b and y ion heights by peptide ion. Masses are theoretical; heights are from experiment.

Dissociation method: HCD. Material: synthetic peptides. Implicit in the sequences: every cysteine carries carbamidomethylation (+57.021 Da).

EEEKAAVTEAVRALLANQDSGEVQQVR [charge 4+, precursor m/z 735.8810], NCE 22
175.119 : 382 <y1>
265.656 : 66 <y4++>
274.187 : 236 <y2>
315.190 : 242 <y5++>
402.246 : 348 <y3>
408.222 : 128 <y7++>
451.738 : 302 <y8++>
509.252 : 110 <y9++>
530.305 : 862 <y4>
573.281 : 237 <y10++>
599.323 : 151 <b17+++>
629.373 : 819 <y5>
642.009 : 232 <b18+++>
657.338 : 86 <b12++>
665.821 : 52 <y12++>
680.352 : 208 <b19+++>
692.857 : 68 <b13++>
709.362 : 462 <b20+++>
722.363 : 230 <y13++>
728.369 : 61 <b21+++>
728.717 : 82 <y20+++>
749.399 : 936 <b14++>
758.416 : 298 <y6>
771.384 : 210 <b22+++>
804.406 : 146 <b23+++>
805.941 : 961 <b15++>
815.437 : 545 <y7>
841.460 : 1000 <b16++>
858.420 : 135 <b8>
898.481 : 629 <b17++>
902.469 : 617 <y8>
962.510 : 259 <b18++>
1017.496 : 377 <y9>
1020.024 : 329 <b19++>
1063.540 : 151 <b20++>
1092.051 : 76 <b21++>
1092.572 : 76 <y20++>
1156.572 : 298 <b22++>
1157.568 : 275 <b11>

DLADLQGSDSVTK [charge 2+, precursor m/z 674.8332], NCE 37
147.113 : 85 <y1>
229.118 : 1000 <b2>
248.160 : 355 <y2>
300.155 : 273 <b3>
347.229 : 83 <y3>
411.204 : 8 <y8++>
415.182 : 290 <b4>
434.261 : 242 <y4>
528.266 : 38 <b5>
549.288 : 77 <y5>
636.320 : 89 <y6>
693.341 : 495 <y7>
713.346 : 3 <b7>
821.400 : 133 <y8>
934.484 : 128 <y9>
1049.511 : 124 <y10>
1120.548 : 88 <y11>

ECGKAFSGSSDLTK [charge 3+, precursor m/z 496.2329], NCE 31
147.113 : 435 <y1>
248.160 : 337 <y2>
325.671 : 93 <y6++>
361.245 : 295 <y3>
476.271 : 243 <y4>
563.304 : 490 <y5>
570.798 : 145 <y11++>
599.309 : 673 <y12++>
650.336 : 607 <y6>
679.324 : 347 <y13++>
707.357 : 1000 <y7>
794.389 : 743 <y8>
941.457 : 143 <y9>
1012.495 : 172 <y10>

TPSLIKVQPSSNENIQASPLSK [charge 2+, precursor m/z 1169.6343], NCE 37
199.108 : 435 <b2>
234.145 : 687 <y2>
286.140 : 459 <b3>
347.229 : 132 <y3>
399.224 : 798 <b4>
444.282 : 1000 <y4>
512.308 : 442 <b5>
531.314 : 289 <y5>
602.351 : 223 <y6>
640.403 : 127 <b6>
691.370 : 103 <b13++>
730.409 : 242 <y7>
739.471 : 332 <b7>
843.493 : 181 <y8>
867.530 : 258 <b8>
1471.739 : 397 <y14>

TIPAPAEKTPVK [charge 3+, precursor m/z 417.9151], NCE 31
147.113 : 235 <y1>
215.139 : 160 <b2>
246.181 : 67 <y2>
343.234 : 77 <y3>
435.258 : 1000 <y8++>
444.282 : 55 <y4>
470.777 : 97 <y9++>
519.303 : 234 <y10++>
701.419 : 67 <y6>
772.456 : 113 <y7>
869.509 : 375 <y8>
940.546 : 52 <y9>

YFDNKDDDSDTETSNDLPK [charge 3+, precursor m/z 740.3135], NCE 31
147.113 : 160 <y1>
244.166 : 1000 <y2>
311.139 : 196 <b2>
357.250 : 193 <y3>
387.703 : 13 <y7++>
426.166 : 77 <b3>
472.277 : 71 <y4>
507.196 : 21 <b8++>
540.209 : 26 <b4>
586.320 : 118 <y5>
608.225 : 64 <b10++>
658.749 : 53 <b11++>
661.291 : 14 <y12++>
668.304 : 23 <b5>
673.352 : 377 <y6>
774.399 : 668 <y7>
783.331 : 53 <b6>
840.366 : 21 <y15++>
874.332 : 16 <b15++>
897.387 : 19 <y16++>
903.442 : 288 <y8>
931.845 : 13 <b16++>
954.901 : 81 <y17++>
1004.490 : 150 <y9>
1013.385 : 103 <b8>
1028.435 : 33 <y18++>
1100.417 : 41 <b9>
1119.516 : 56 <y10>
1206.548 : 41 <y11>
1215.444 : 136 <b10>
1316.491 : 25 <b11>
1321.575 : 30 <y12>
1436.602 : 29 <y13>
1445.534 : 22 <b12>
1551.629 : 26 <y14>

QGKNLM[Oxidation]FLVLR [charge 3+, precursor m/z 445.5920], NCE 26
175.119 : 181 <y1>
250.681 : 14 <y4++>
288.203 : 253 <y2>
324.216 : 20 <y5++>
387.271 : 1000 <y3>
397.733 : 49 <y6++>
500.355 : 699 <y4>
524.286 : 488 <b9++>
541.309 : 18 <b5>
575.344 : 55 <y9++>
603.855 : 158 <y10++>
647.424 : 990 <y5>
794.459 : 56 <y6>
1021.586 : 22 <y8>

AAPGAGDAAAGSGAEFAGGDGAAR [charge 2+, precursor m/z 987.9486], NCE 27
143.081 : 2 <b2>
175.119 : 10 <y1>
240.134 : 2 <b3>
246.156 : 6 <y2>
297.156 : 9 <b4>
317.193 : 2 <y3>
368.193 : 19 <b5>
374.215 : 37 <y4>
425.214 : 7 <b6>
489.242 : 4 <y5>
540.241 : 27 <b7>
546.263 : 7 <y6>
603.284 : 32 <y7>
611.278 : 50 <b8>
674.322 : 21 <y8>
682.315 : 39 <b9>
718.332 : 1 <y17++>
753.353 : 33 <b10>
804.356 : 3 <y19++>
810.374 : 8 <b11>
821.390 : 26 <y9>
839.874 : 4 <y20++>
868.385 : 3 <y21++>
897.406 : 9 <b12>
916.912 : 1000 <y22++>
950.433 : 18 <y10>
952.430 : 20 <y23++>
954.428 : 3 <b13>
1021.470 : 11 <y11>
1025.465 : 5 <b14>
1078.491 : 36 <y12>
1154.507 : 6 <b15>
1165.523 : 26 <y13>
1222.545 : 93 <y14>
1293.582 : 74 <y15>
1301.576 : 3 <b16>
1364.619 : 43 <y16>
1372.613 : 5 <b17>
1435.656 : 32 <y17>
1486.656 : 1 <b19>
1550.683 : 9 <y18>
1601.683 : 2 <b20>
1607.704 : 25 <y19>
1658.704 : 2 <b21>
1678.742 : 4 <y20>
1729.741 : 1 <b22>
1735.763 : 4 <y21>
1800.778 : 1 <b23>
1832.816 : 3 <y22>

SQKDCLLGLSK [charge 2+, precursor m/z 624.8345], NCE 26
147.113 : 380 <y1>
216.098 : 1000 <b2>
234.145 : 806 <y2>
344.193 : 60 <b3>
347.229 : 106 <y3>
404.250 : 558 <y4>
459.220 : 197 <b4>
517.334 : 163 <y5>
551.782 : 47 <b10++>
630.419 : 44 <y6>
790.449 : 227 <y7>
845.419 : 62 <b7>
902.440 : 46 <b8>
905.476 : 460 <y8>
1033.571 : 235 <y9>

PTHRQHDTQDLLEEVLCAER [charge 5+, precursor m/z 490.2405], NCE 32
175.119 : 334 <y1>
199.108 : 31 <b2>
268.118 : 50 <y4++>
304.162 : 147 <y2>
324.660 : 48 <y5++>
375.199 : 349 <y3>
406.187 : 110 <b10+++>
436.710 : 46 <b7++>
487.234 : 86 <b8++>
535.229 : 840 <y4>
551.263 : 120 <b9++>
608.776 : 1000 <b10++>
620.326 : 40 <b5>
648.313 : 397 <y5>
665.318 : 603 <b11++>
721.860 : 288 <b12++>
747.382 : 90 <y6>
786.382 : 312 <b13++>
850.903 : 195 <b14++>
872.412 : 77 <b7>
876.424 : 119 <y7>

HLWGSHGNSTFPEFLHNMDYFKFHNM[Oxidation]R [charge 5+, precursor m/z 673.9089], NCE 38
175.119 : 421 <y1>
251.150 : 1000 <b2>
287.132 : 150 <y4++>
359.675 : 158 <b6++>
360.666 : 64 <y5++>
388.185 : 143 <b7++>
424.713 : 44 <y6++>
436.197 : 167 <y3>
437.230 : 71 <b3>
445.207 : 292 <b8++>
488.723 : 69 <b9++>
494.251 : 36 <b4>
498.248 : 40 <y7++>
539.247 : 81 <b10++>
552.578 : 40 <y12+++>
573.256 : 270 <y4>
581.283 : 176 <b5>
590.273 : 64 <y13+++>
612.781 : 96 <b11++>
639.296 : 100 <y14+++>
702.813 : 43 <y10++>
718.342 : 52 <b6>
720.325 : 234 <y5>
725.829 : 87 <b13++>
775.363 : 39 <b7>
797.366 : 103 <y18+++>
828.364 : 67 <y12++>
848.420 : 80 <y6>
889.406 : 81 <b8>
1224.554 : 43 <b11>

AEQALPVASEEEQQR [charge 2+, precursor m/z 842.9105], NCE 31
175.119 : 20 <y1>
201.087 : 55 <b2>
303.178 : 8 <y2>
329.146 : 180 <b3>
400.183 : 223 <b4>
431.236 : 25 <y3>
513.267 : 49 <b5>
560.279 : 26 <y4>
586.781 : 34 <y10++>
610.320 : 3 <b6>
643.323 : 10 <y11++>
689.321 : 28 <y5>
709.388 : 1 <b7>
780.425 : 3 <b8>
818.364 : 17 <y6>
905.396 : 60 <y7>
976.433 : 91 <y8>
1075.501 : 27 <y9>
1172.554 : 1000 <y10>
1285.638 : 65 <y11>
1356.675 : 36 <y12>
1484.734 : 2 <y13>

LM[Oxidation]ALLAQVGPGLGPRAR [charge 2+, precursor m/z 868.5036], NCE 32
175.119 : 893 <y1>
246.156 : 211 <y2>
261.127 : 487 <b2>
332.164 : 1000 <b3>
412.248 : 166 <y8++>
440.759 : 257 <y9++>
445.248 : 589 <b4>
490.293 : 110 <y10++>
499.310 : 182 <y4>
554.323 : 196 <y11++>
556.331 : 151 <y5>
558.332 : 169 <b5>
589.841 : 331 <y12++>
629.369 : 121 <b6>
646.383 : 378 <y13++>
702.925 : 349 <y14++>
738.444 : 700 <y15++>
757.428 : 129 <b7>
823.490 : 645 <y8>
856.496 : 184 <b8>
880.511 : 857 <y9>
979.580 : 516 <y10>
1107.638 : 359 <y11>
1178.675 : 739 <y12>
1237.697 : 88 <b13>
1291.759 : 274 <y13>

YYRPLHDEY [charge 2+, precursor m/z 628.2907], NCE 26
182.081 : 63 <y1>
311.124 : 26 <y2>
327.134 : 21 <b2>
415.719 : 168 <b6++>
426.151 : 37 <y3>
465.227 : 21 <y7++>
473.233 : 710 <b7++>
483.235 : 206 <b3>
537.754 : 1000 <b8++>
546.759 : 160 <y8++>
563.210 : 129 <y4>
580.288 : 13 <b4>
693.372 : 250 <b5>
773.346 : 141 <y6>
830.431 : 317 <b6>
929.448 : 81 <y7>
945.458 : 162 <b7>
1074.500 : 33 <b8>
1092.511 : 47 <y8>